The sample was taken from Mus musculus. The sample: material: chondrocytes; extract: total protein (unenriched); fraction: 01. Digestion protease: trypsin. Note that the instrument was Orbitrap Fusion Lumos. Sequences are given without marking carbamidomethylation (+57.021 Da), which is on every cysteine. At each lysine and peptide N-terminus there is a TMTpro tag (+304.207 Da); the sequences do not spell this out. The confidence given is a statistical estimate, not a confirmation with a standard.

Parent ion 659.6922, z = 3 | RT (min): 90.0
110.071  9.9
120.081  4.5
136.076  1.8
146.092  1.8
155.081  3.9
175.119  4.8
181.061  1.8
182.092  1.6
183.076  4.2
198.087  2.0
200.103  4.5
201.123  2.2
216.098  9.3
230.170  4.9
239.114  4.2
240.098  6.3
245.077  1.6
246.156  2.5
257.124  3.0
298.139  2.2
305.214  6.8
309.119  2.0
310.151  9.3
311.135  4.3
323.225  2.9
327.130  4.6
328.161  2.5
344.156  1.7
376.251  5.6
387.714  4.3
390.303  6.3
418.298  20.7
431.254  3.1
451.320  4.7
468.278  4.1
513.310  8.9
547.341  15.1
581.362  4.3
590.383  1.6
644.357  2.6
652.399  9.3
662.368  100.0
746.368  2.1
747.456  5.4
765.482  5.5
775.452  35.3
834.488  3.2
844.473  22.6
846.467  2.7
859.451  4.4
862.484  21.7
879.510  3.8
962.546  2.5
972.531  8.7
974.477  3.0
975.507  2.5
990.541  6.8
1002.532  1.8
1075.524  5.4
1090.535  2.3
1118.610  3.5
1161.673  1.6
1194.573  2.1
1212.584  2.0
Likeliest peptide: YLALHTDLLEEEAR (prob. 90%)
Mass error: +0.4 ppm
Intensity explained: 16%
Bonds covered: 10 of 13
Organism: Mus musculus
Precursor neutral mass: 1976.055 Da
Peak assignments:
110.071,H immonium
136.076,Y immonium
175.119,y1
246.156,y2
305.214,whole tag
468.278,b1
581.362,b2
652.399,b3
746.368,y6
765.482,b4
859.451,y7
974.477,y8
1075.524,y9
1118.610,b7
1194.573,y10-H2O
1212.584,y10
Looks chimeric with: AHFNLDESGVLSLDR/3 at m/z 659.68, with b2 513.310, y8 846.467, y9 975.507, b6 1002.532, y10 1090.535